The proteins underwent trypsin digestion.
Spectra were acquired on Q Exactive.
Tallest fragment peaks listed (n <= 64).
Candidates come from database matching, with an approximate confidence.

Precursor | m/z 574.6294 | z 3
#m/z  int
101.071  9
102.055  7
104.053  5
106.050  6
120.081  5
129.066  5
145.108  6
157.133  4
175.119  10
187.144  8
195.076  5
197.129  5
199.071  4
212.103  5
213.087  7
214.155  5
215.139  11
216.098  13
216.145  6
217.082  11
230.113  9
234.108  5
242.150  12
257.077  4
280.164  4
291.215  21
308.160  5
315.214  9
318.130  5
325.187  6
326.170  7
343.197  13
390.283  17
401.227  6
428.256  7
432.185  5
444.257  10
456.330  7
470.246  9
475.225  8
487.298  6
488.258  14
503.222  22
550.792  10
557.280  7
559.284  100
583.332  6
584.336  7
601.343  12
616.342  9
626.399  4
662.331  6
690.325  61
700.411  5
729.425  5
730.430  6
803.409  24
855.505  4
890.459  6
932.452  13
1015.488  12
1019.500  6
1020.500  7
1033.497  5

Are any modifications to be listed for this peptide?
Yes. Modification entry: an iTRAQ 4-plex tag on the N-terminus.

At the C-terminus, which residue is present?
Serine, written S.

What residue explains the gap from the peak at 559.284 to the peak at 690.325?
The step is 131.041; methionine (M) has residue mass 131.040 and matches it.

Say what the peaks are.
106.050: y1 | 234.108: y2 | 216.145: b1 | 315.214: b2 | 444.257: b3 | 559.284: b4 | 690.325: b5 | 803.409: b6 | 932.452: b7 | 1033.497: b8 | 216.098: y2-H2O | 217.082: y2-NH3 | 318.130: y3-NH3 | 1015.488: b8-H2O | 662.331: a5 | 187.144: internal TL-CO | 197.129: internal TL-H2O | 212.103: internal TQ-H2O | 214.155: internal LQ-CO | 215.139: internal TL | 230.113: internal TQ | 242.150: internal LQ | 325.187: internal TLQ-H2O | 343.197: internal TLQ | 475.225: internal MLET | 101.071: immonium Q | 102.055: immonium E | 104.053: immonium M | 145.108: tag ion

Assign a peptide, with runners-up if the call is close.
  [iTRAQ4plex]-AVEDMLETLQITQS (confidence 99%)